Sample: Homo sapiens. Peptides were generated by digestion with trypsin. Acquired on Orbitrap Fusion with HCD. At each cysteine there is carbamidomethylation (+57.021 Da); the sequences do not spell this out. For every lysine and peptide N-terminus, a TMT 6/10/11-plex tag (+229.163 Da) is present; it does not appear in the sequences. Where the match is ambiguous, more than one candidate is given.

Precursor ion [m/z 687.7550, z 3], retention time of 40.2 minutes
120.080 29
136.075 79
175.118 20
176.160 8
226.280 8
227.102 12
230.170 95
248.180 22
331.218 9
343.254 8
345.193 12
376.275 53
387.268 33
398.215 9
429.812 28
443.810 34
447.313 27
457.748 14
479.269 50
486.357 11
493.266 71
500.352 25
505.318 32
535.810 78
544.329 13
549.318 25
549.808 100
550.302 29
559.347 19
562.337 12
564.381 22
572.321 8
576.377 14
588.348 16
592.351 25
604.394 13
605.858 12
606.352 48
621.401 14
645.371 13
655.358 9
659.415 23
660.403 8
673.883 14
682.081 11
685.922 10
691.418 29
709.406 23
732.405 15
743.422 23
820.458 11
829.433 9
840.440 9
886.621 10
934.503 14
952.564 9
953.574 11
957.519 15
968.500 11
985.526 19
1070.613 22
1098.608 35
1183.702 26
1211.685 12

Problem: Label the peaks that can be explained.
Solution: y1 376.275, y2 505.318, y4 691.418, y5 820.458, y6 934.503, b3^2 387.268, b4^2 443.810, b5^2 500.352, b6^2 564.381, b7^2 621.401, b8^2 685.922, prec-17^3 682.081, tag ion 230.170

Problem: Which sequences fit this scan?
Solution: KVSLLQNESVEK - near certain, 99%

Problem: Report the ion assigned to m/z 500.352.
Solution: The peak at m/z 500.352 is b5^2: the first 5 residues (KVSLL), charge 2+.

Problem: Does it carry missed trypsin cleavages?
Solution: The peptide has 1, after K1.